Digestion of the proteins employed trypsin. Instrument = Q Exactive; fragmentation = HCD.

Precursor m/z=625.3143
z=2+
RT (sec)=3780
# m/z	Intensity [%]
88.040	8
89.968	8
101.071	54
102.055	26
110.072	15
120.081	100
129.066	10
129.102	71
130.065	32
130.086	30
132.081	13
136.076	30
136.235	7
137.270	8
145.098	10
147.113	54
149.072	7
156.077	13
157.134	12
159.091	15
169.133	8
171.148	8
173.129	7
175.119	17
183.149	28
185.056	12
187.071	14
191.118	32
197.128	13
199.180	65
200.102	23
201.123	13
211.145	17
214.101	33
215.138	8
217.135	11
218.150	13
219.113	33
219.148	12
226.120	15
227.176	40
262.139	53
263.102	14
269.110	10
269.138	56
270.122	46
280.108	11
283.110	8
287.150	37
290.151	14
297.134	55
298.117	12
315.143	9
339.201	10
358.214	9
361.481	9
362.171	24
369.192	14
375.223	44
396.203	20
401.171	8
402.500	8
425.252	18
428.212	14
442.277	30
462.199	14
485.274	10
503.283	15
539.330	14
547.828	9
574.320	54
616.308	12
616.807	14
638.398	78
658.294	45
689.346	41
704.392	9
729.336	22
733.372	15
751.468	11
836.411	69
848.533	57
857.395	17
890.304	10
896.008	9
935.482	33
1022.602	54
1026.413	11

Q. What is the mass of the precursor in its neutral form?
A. 1248.614 Da, where the mass equals 2 times (m/z − 1.00728).

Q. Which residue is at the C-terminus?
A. Lysine (K).

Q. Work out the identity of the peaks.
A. y1 = 147.113, y2 = 262.139, y3 = 375.223, y4 = 503.283, y5 = 574.320, y6 = 689.346, y7 = 836.411, y8 = 935.482, b2 = 315.143, y1-H2O = 129.102, y1-NH3 = 130.086, y4-H2O = 485.274, b2-H2O = 297.134, b2-NH3 = 298.117, b3-H2O = 396.203, b5-H2O = 658.294, b6-H2O = 729.336, b7-H2O = 857.395, a1 = 101.071, a2 = 287.150, precursor-H2O²⁺ = 616.308, precursor-NH3²⁺ = 616.807, internal VFD = 362.171, internal DAQL = 428.212, internal FDAQ = 462.199, Imm-D = 88.040, Imm-F = 120.081, Imm-W = 159.091

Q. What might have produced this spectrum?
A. QWVFDAQLDK
Match confidence: 99%